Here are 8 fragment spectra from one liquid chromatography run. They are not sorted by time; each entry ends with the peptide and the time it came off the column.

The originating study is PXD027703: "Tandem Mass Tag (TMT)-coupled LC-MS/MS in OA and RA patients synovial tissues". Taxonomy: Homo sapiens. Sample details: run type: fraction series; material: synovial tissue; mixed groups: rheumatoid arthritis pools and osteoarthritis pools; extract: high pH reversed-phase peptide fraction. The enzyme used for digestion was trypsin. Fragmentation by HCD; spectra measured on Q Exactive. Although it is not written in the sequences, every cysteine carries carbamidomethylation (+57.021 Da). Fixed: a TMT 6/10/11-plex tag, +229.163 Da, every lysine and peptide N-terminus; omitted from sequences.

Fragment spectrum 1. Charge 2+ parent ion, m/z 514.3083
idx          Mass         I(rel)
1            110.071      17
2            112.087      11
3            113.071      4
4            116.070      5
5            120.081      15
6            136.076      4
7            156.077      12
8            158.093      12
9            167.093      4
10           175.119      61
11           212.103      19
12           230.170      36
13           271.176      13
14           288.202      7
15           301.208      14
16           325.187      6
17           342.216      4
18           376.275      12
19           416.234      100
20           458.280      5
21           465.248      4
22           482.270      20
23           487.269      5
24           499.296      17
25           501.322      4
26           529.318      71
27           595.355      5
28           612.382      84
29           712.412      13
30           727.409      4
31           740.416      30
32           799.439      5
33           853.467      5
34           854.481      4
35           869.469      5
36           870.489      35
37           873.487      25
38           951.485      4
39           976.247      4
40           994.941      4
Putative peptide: ADIPNLR
Probability: 95%
Could also be: none close
Peaks accounted for: 112.09 = imm(R-NH3), 158.09 = y1-NH3, 175.12 = y1, 212.10 = internal-PN, 230.17 = cleaved tag, 271.18 = y2-NH3, 288.20 = y2, 301.21 = b1, 325.19 = internal-IPN, 416.23 = b2, 482.27 = y4-NH3, 499.30 = y4, 501.32 = a3, 529.32 = b3, 595.36 = y5-NH3, 612.38 = y5, 727.41 = y6, 740.42 = b5
tR = 25.1 min

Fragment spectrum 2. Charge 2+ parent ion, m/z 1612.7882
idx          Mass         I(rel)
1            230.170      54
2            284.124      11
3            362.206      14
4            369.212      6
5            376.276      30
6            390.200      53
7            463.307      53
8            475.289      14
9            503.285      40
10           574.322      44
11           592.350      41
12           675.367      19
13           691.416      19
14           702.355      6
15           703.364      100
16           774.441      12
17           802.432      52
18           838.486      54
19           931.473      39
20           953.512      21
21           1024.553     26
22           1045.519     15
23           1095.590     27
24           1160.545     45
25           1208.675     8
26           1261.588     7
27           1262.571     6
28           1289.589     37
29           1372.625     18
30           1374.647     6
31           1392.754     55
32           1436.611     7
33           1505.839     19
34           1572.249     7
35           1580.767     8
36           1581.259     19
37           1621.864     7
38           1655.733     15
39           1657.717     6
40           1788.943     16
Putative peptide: CIAEVENDEM[Oxidation]PADLPSLAADFVESK
Probability: 99%
Could also be: none close
Peaks accounted for: 230.17 = cleaved tag, 284.12 = internal-PAD, 362.21 = a1, 369.21 = internal-PSLA, 376.28 = y1, 390.20 = b1, 463.31 = y2, 475.29 = a2, 503.29 = b2, 574.32 = b3, 592.35 = y3, 675.37 = a4, 691.42 = y4, 703.36 = b4, 774.44 = a5, 802.43 = b5, 838.49 = y5, 931.47 = b6, 953.51 = y6, 1024.55 = y7, 1045.52 = b7, 1095.59 = y8, 1160.55 = b8, 1208.68 = y9, 1261.59 = a9, 1289.59 = b9, 1372.63 = b10-CH4SO, 1392.75 = y11, 1436.61 = b10, 1505.84 = y12, 1655.73 = b13-CH4SO, 1788.94 = y15
tR = 54.9 min

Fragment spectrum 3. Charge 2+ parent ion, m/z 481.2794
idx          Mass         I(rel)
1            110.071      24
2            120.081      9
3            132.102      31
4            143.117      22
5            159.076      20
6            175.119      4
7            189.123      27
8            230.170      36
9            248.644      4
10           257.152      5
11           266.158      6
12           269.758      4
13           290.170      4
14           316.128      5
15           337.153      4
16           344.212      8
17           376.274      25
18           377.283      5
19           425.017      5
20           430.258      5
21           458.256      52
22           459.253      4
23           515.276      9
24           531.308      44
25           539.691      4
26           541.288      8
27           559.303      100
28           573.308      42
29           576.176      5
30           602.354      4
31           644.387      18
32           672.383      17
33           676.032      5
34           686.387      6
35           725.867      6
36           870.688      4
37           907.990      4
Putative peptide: GGNTLTGL
Probability: 99%
Could also be: none close
Peaks accounted for: 132.10 = y1, 159.08 = internal-TG, 189.12 = y2, 230.17 = cleaved tag, 290.17 = y3, 344.21 = b2, 430.26 = a3, 458.26 = b3, 531.31 = a4, 541.29 = b4-H2O, 559.30 = b4, 644.39 = a5, 672.38 = b5
tR = 28.8 min

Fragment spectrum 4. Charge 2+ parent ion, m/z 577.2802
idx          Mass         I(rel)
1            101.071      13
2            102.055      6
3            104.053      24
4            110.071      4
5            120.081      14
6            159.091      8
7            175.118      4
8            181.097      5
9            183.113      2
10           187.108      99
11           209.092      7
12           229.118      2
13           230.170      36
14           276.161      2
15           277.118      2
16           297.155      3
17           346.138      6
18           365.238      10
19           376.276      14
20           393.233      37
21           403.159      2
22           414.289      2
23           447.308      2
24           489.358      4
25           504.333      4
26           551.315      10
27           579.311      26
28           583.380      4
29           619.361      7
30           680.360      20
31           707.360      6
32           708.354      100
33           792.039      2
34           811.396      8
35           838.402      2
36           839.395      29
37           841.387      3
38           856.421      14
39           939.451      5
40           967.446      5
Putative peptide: YWEMQPA
Probability: 90%
Could also be: none close
Peaks accounted for: 101.07 = imm(Q), 102.06 = imm(E), 104.05 = imm(M), 159.09 = imm(W), 187.11 = y2, 230.17 = cleaved tag, 297.16 = y3-H2O, 365.24 = a1, 393.23 = b1, 551.32 = a2, 579.31 = b2, 680.36 = a3, 708.35 = b3, 811.40 = a4, 839.40 = b4, 967.45 = b5
tR = 37.8 min

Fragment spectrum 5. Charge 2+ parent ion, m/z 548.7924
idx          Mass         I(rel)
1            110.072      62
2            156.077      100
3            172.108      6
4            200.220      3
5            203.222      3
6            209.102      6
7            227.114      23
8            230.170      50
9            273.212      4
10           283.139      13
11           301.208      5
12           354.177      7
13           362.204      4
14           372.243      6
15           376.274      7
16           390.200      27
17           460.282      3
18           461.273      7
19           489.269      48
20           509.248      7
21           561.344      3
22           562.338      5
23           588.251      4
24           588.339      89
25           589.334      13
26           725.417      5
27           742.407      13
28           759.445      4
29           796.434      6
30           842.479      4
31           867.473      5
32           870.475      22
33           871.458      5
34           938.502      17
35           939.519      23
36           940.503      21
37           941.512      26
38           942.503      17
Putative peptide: CVVPGQAH
Probability: 99%
Could also be: none close
Peaks accounted for: 110.07 = imm(H), 156.08 = y1, 209.10 = y2-H2O, 227.11 = y2, 230.17 = cleaved tag, 283.14 = internal-PGQ, 354.18 = internal-PGQA, 362.20 = a1, 390.20 = b1, 461.27 = a2, 489.27 = b2, 509.25 = y5, 588.34 = b3, 742.41 = b5, 842.48 = a6, 870.48 = b6, 941.51 = b7
tR = 14.4 min

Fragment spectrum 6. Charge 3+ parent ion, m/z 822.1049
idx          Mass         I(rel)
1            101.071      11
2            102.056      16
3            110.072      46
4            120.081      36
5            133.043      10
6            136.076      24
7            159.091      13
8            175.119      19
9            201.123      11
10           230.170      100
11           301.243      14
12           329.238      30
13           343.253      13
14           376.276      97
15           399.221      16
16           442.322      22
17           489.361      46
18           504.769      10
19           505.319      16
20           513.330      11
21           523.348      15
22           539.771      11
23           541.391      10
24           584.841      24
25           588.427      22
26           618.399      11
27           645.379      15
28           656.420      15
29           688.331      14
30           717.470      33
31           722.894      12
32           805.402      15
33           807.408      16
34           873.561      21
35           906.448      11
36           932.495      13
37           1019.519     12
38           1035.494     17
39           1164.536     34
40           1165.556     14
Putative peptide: ISTNCTEELENAGVEVLK
Probability: 99%
Could also be: none close
Peaks accounted for: 102.06 = imm(E), 133.04 = imm(C(cam)), 230.17 = cleaved tag, 343.25 = b1, 376.28 = y1, 489.36 = y2, 513.33 = b3-H2O, 588.43 = y3, 645.38 = b4, 717.47 = y4, 805.40 = b5, 873.56 = y6, 906.45 = b6, 1035.49 = b7, 1164.54 = b8
tR = 44.7 min

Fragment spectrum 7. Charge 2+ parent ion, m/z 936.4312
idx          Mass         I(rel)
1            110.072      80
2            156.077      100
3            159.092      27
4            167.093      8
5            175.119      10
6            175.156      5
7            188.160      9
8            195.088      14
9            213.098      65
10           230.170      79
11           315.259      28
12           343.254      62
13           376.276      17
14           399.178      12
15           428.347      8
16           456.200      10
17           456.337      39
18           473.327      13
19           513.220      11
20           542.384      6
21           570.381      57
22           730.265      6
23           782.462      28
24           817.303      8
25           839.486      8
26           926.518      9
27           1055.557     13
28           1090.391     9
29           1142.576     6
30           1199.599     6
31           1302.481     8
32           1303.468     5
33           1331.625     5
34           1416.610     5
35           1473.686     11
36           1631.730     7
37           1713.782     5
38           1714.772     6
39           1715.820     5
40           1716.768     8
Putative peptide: LINPDGSESGCGGWGH
Probability: 99%
Could also be: none close
Peaks accounted for: 110.07 = imm(H), 156.08 = y1, 159.09 = imm(W), 195.09 = y2-H2O, 213.10 = y2, 230.17 = cleaved tag, 315.26 = a1, 343.25 = b1, 399.18 = y3, 428.35 = a2, 456.20 = y4, 456.34 = b2, 513.22 = y5, 542.38 = a3, 570.38 = b3, 730.27 = y7, 782.46 = b5, 817.30 = y8, 839.49 = b6, 926.52 = b7, 1055.56 = b8, 1090.39 = y11, 1199.60 = b10, 1302.48 = y13, 1473.69 = b13, 1716.77 = b15
tR = 32.7 min

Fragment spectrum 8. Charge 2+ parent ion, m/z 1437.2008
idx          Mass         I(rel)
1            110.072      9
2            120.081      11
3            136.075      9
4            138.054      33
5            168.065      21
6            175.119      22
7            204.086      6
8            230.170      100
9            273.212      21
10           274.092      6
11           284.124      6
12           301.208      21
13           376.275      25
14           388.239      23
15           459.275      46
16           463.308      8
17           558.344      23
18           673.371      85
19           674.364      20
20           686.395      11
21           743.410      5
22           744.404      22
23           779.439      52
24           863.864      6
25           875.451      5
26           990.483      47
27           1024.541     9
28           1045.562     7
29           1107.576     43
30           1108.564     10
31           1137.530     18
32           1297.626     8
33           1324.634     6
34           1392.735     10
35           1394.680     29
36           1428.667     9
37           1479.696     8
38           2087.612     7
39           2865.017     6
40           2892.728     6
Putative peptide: ASAVDAMDFINDATDVNDALGYVTR
Probability: 99%
Could also be: none close
Peaks accounted for: 120.08 = imm(F), 136.08 = imm(Y), 175.12 = y1, 230.17 = cleaved tag, 273.21 = a1, 301.21 = b1, 388.24 = b2, 459.28 = b3, 558.34 = b4, 673.37 = b5, 744.40 = b6, 779.44 = y7, 875.45 = b7, 990.48 = b8, 1107.58 = y10, 1137.53 = b9, 1394.68 = y13, 1428.67 = prec-NH3²⁺, 1479.70 = b12
tR = 55.6 min